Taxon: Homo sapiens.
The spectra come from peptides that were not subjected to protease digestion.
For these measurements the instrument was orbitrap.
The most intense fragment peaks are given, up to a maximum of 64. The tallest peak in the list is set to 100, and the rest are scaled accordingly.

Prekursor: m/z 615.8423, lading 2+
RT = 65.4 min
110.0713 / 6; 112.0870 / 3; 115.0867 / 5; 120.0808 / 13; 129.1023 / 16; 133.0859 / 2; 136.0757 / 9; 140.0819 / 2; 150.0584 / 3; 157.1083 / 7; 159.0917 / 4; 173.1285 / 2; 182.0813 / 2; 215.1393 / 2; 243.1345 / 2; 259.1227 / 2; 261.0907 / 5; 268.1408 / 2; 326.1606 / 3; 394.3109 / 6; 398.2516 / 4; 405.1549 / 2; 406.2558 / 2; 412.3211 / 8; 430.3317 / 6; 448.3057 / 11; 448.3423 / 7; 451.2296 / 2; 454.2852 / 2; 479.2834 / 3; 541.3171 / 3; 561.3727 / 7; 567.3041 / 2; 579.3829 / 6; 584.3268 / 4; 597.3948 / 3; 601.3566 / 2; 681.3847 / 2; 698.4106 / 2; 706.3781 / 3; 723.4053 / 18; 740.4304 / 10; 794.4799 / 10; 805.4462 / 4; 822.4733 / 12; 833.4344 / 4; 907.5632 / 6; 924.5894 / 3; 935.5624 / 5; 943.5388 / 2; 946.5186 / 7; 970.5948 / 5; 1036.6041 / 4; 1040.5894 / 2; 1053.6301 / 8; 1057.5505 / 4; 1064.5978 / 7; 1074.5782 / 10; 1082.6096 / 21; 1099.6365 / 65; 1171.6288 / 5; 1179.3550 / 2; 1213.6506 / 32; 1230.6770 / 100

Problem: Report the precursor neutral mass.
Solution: Take the m/z, subtract 1.00728, multiply what remains by 2, and you get 1229.670 Da.

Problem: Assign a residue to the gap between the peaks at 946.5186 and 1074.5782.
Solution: The observed gap, 128.0596, agrees with the residue mass of glutamine (Q), 128.0586.

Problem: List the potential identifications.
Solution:
1. RQLWRVLEM (near certain, 99%)

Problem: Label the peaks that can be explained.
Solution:
| m/z | ion |
|---|---|
| 112.0870 | immonium R-NH3 |
| 150.0584 | y1 |
| 159.0917 | immonium W |
| 261.0907 | y2-H2O |
| 268.1408 | b2-NH3 |
| 398.2516 | b3 |
| 541.3171 | b8++ |
| 567.3041 | b4-NH3 |
| 584.3268 | b4 |
| 723.4053 | b5-NH3 |
| 740.4304 | b5 |
| 822.4733 | b6-NH3 |
| 833.4344 | y6 |
| 935.5624 | b7-NH3 |
| 946.5186 | y7 |
| 1057.5505 | y8-NH3 |
| 1064.5978 | b8-NH3 |
| 1074.5782 | y8 |
| 1230.6770 | p |

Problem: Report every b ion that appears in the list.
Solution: b3, b4, b5 and b8.

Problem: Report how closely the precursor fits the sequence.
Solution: We calculate m/z 615.8424, so the error is -0.2 ppm.

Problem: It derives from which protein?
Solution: Guanine nucleotide-binding protein-like 1 (GNL1, P36915), residues 179 to 187.

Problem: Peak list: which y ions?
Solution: y1, y6, y7 and y8.